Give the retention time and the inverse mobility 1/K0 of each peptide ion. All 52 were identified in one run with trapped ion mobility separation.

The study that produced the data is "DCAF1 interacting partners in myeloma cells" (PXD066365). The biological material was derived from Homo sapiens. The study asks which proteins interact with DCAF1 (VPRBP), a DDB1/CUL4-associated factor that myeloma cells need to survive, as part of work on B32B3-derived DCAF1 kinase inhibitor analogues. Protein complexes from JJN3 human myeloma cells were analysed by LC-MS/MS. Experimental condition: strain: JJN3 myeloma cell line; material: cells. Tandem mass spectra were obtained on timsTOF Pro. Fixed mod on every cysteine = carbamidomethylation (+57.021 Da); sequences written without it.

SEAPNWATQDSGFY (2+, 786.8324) RT 89.5 min; 1/K0 = 0.996
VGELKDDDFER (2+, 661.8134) RT 46.2 min; 1/K0 = 0.950
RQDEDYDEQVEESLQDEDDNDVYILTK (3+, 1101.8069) RT 94.6 min; 1/K0 = 1.053
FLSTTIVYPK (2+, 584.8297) RT 73.7 min; 1/K0 = 0.926
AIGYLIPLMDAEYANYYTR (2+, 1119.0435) RT 109.4 min; 1/K0 = 1.268
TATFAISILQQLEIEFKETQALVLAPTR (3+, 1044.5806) RT 118.9 min; 1/K0 = 1.100
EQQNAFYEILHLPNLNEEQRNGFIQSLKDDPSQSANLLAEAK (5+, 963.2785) RT 107.3 min; 1/K0 = 1.123
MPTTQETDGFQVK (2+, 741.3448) RT 57.1 min; 1/K0 = 0.999
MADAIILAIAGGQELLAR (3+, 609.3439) RT 112.9 min; 1/K0 = 0.957
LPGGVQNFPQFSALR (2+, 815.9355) RT 92.5 min; 1/K0 = 1.058
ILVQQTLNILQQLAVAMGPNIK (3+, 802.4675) RT 118.7 min; 1/K0 = 1.065
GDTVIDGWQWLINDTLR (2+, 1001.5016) RT 114.4 min; 1/K0 = 1.162
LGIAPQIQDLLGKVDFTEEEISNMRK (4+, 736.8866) RT 109.5 min; 1/K0 = 0.969
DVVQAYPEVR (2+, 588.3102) RT 56.4 min; 1/K0 = 0.877
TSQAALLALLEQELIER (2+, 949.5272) RT 112.6 min; 1/K0 = 1.225
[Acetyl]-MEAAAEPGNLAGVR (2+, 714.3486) RT 80.7 min; 1/K0 = 1.022
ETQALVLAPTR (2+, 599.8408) RT 57.1 min; 1/K0 = 0.893
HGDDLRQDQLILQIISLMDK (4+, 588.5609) RT 111.8 min; 1/K0 = 0.854
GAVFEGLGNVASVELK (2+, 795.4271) RT 93.9 min; 1/K0 = 1.062
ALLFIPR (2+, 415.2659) RT 79.5 min; 1/K0 = 0.777
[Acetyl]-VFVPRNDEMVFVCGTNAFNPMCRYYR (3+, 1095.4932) RT 100.2 min; 1/K0 = 1.046
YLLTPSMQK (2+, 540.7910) RT 58.8 min; 1/K0 = 0.864
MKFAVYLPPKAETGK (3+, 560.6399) RT 75.1 min; 1/K0 = 0.855
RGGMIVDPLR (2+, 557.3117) RT 55.1 min; 1/K0 = 0.872
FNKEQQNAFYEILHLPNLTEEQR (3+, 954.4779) RT 100.0 min; 1/K0 = 1.070
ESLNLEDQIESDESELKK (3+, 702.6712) RT 84.2 min; 1/K0 = 0.896
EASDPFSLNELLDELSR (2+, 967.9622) RT 114.2 min; 1/K0 = 1.135
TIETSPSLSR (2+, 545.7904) RT 42.4 min; 1/K0 = 0.835
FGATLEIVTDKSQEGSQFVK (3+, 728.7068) RT 80.9 min; 1/K0 = 0.893
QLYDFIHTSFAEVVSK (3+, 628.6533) RT 100.2 min; 1/K0 = 0.890
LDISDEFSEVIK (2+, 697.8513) RT 96.4 min; 1/K0 = 0.979
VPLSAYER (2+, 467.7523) RT 44.3 min; 1/K0 = 0.812
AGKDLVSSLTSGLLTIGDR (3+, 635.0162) RT 103.6 min; 1/K0 = 0.846
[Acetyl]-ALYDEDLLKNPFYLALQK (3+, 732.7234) RT 112.6 min; 1/K0 = 0.967
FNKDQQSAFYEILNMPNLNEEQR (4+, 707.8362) RT 99.2 min; 1/K0 = 0.935
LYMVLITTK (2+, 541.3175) RT 83.3 min; 1/K0 = 0.887
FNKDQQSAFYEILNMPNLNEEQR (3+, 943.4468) RT 99.2 min; 1/K0 = 1.018
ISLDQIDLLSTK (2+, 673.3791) RT 94.6 min; 1/K0 = 0.969
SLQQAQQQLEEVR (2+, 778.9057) RT 63.1 min; 1/K0 = 1.010
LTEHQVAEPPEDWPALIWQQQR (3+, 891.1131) RT 98.0 min; 1/K0 = 0.946
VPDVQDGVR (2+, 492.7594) RT 41.4 min; 1/K0 = 0.808
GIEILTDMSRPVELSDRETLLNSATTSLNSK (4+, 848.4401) RT 98.8 min; 1/K0 = 1.052
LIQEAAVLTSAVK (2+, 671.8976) RT 78.5 min; 1/K0 = 0.963
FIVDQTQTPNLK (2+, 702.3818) RT 66.6 min; 1/K0 = 0.962
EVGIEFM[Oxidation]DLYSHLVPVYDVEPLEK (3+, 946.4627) RT 109.7 min; 1/K0 = 1.017
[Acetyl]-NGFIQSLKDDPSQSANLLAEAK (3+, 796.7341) RT 89.7 min; 1/K0 = 0.953
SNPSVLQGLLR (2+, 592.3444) RT 82.0 min; 1/K0 = 0.901
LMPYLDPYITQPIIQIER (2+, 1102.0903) RT 108.6 min; 1/K0 = 1.251
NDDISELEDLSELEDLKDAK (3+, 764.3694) RT 98.0 min; 1/K0 = 1.000
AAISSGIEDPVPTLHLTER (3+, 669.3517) RT 85.0 min; 1/K0 = 0.850
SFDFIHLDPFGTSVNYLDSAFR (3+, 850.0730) RT 113.4 min; 1/K0 = 0.971
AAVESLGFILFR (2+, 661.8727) RT 105.4 min; 1/K0 = 0.968